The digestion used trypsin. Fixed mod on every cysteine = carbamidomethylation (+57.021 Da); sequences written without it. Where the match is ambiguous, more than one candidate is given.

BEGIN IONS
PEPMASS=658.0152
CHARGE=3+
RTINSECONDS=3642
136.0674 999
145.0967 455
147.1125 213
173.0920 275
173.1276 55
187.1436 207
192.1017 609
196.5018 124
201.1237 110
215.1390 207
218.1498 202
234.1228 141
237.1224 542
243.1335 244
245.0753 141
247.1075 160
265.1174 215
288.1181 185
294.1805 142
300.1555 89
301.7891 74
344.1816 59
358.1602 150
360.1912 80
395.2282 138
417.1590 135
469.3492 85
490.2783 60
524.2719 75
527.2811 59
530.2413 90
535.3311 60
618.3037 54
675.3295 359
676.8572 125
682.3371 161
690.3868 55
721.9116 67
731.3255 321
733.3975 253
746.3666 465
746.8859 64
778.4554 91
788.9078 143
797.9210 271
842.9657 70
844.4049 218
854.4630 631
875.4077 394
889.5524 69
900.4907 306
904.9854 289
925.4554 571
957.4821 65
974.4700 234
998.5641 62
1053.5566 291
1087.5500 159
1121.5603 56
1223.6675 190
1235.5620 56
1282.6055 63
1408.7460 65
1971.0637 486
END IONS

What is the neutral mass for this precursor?
The m/z less the proton mass (1.00728), all multiplied by 3, is 1971.024 Da.

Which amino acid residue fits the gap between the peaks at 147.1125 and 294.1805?
gap=147.0680; residue=phenylalanine (F); residue mass=147.0684

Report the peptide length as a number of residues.
18 amino acid residues.

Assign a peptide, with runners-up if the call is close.
YTLELEGLKGSVSAETFK (99%)

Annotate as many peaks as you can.
  147.1125 y1
  237.1224 a2
  247.1075 b2-H2O
  265.1174 b2
  288.1181 int. SAE
  294.1805 y2
  300.1555 int. LEG
  344.1816 int. TLE
  360.1912 b3-H2O
  395.2282 y3
  524.2719 y4
  527.2811 y10^2
  676.8572 y13^2
  682.3371 y6
  733.3975 y14^2
  788.9078 y15-H2O^2
  797.9210 y15^2
  854.4630 y16^2
  904.9854 y17^2
  925.4554 y9
  1053.5566 y10
  1223.6675 y12

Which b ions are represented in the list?
b2.

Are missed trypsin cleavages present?
1 altogether: after K9.